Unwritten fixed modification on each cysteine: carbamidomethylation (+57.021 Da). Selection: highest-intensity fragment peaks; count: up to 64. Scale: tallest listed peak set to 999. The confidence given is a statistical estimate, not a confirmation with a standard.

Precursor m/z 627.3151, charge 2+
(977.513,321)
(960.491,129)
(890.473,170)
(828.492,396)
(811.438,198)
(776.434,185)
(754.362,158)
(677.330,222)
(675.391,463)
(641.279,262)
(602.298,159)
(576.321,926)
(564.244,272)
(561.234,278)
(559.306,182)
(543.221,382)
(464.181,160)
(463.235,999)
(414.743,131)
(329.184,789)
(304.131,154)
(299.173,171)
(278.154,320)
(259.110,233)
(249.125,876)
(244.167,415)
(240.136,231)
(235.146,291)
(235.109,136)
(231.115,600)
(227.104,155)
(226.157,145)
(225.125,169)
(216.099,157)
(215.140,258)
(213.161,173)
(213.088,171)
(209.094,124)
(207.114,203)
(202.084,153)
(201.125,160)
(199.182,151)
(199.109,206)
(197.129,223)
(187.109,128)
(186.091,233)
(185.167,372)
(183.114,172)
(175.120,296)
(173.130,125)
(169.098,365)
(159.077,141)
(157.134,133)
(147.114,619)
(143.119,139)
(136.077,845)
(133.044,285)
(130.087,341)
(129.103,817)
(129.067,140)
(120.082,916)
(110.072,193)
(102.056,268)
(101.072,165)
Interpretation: EFSNTVIGQMK - 0.90
PTMs: none | Molecular formula: C54H88N14O18S | Theoretical neutral mass: 1252.6122 Da | Precursor error: +2.8 ppm | Explained intensity: 42% | Source protein: Prostaglandin reductase 1 (PTGR1, Q14914)
Peaks accounted for:
101.07  imm. Q
102.06  a1
120.08  imm. F
129.10  y1-H2O
130.09  y1-NH3
147.11  y1
249.13  a2
259.11  b2-H2O
278.15  y2
299.17  int. IGQ
463.24  y4
561.23  b5-H2O
576.32  y5
675.39  y6
776.43  y7
890.47  y8
960.49  y9-NH3
977.51  y9

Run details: The biological source of the sample is Homo sapiens. Sample conditions: method: Q Exactive, LC-MS/MS. Fragmented by HCD.